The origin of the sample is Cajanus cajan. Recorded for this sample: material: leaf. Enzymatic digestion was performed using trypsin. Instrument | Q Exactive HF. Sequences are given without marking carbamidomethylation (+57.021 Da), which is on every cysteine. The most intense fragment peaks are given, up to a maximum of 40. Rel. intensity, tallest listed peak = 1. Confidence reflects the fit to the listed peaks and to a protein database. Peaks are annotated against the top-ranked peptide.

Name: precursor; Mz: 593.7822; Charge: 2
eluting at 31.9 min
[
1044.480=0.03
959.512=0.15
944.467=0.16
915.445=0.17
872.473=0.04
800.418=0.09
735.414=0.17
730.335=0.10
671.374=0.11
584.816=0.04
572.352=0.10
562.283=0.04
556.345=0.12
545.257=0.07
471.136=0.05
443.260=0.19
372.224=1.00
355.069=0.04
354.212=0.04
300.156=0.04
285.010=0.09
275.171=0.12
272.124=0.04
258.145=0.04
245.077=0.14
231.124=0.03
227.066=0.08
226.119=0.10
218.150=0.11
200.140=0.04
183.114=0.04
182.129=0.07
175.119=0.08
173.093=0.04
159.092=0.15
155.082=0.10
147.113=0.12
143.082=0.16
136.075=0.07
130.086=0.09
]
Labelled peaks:
130.09: y1-NH3
143.08: b2
147.11: y1
155.08: internal PG
200.14: y2-H2O
218.15: y2
226.12: internal APG
227.07: internal ED-H2O
245.08: internal ED
258.15: y3-NH3
272.12: b3
275.17: y3
300.16: internal DLA
354.21: y4-H2O
372.22: y4
443.26: y5
556.35: y6
671.37: y7
800.42: y8
915.45: y9
1044.48: y10
Peptide: AAEDEDLAPGAK
Estimated confidence: very strong
Monoisotopic mass: 1185.5513 Da
Mass error: -1.3 ppm
Cleavages seen: 10 of 11
Protein's organism: Cajanus cajan
Measured neutral mass: 1185.550 Da